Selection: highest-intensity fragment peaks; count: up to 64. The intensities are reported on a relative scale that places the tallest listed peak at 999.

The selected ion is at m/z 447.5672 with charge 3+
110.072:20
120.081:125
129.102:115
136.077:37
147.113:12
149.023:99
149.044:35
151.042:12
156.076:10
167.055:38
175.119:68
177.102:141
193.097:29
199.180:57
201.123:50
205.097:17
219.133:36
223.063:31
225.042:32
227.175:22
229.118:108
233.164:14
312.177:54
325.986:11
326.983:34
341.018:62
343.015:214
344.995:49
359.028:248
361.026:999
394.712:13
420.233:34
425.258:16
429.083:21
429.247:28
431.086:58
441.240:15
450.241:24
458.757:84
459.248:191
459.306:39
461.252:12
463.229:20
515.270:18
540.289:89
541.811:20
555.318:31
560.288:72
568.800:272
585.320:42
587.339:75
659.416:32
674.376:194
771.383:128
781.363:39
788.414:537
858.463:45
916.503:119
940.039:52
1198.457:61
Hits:
1. GFGYKNSKFHR (prob. 99%)
PTMs: none
Theoretical neutral mass: 1339.6786 Da
Error: +0.9 ppm
Explained intensity: 44%
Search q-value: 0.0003
Protein: Peptidyl-prolyl cis-trans isomerase B (Ppib, P24369)
Observed mass: 1339.680 Da
Order not fixed by the main ion series: G1-F2
Fragment ions:
110.072:20 immonium H
120.081:125 immonium F
129.102:115 none
136.077:37 immonium Y
147.113:12 none
149.023:99 none
149.044:35 none
151.042:12 none
156.076:10 none
167.055:38 none
175.119:68 y1
177.102:141 a2
193.097:29 none
199.180:57 none
201.123:50 none
205.097:17 b2
219.133:36 none
223.063:31 none
225.042:32 none
227.175:22 none
229.118:108 none
233.164:14 none
312.177:54 y2
325.986:11 none
326.983:34 none
341.018:62 none
343.015:214 none
344.995:49 none
359.028:248 none
361.026:999 none
394.712:13 y6²⁺
420.233:34 none
425.258:16 none
429.083:21 none
429.247:28 none
431.086:58 none
441.240:15 none
450.241:24 y7-NH3²⁺
458.757:84 y7²⁺
459.248:191 y3
459.306:39 none
461.252:12 none
463.229:20 internal-GYKN
515.270:18 none
540.289:89 y8²⁺
541.811:20 none
555.318:31 none
560.288:72 y9-NH3²⁺
568.800:272 y9²⁺
585.320:42 none
587.339:75 y4
659.416:32 none
674.376:194 y5
771.383:128 y6-NH3
781.363:39 none
788.414:537 y6
858.463:45 none
916.503:119 y7
940.039:52 none
1198.457:61 none

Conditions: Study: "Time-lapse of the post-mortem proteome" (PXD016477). The sample comes from Mus musculus. The sample: strain: CBB6F1; material: mandible (dentary); genotype: wild type; treatment: post-mortem at 21 °C; time: 24 h post-mortem. Enzymatic digestion was performed using trypsin. Measurements were performed with Q Exactive as the instrument.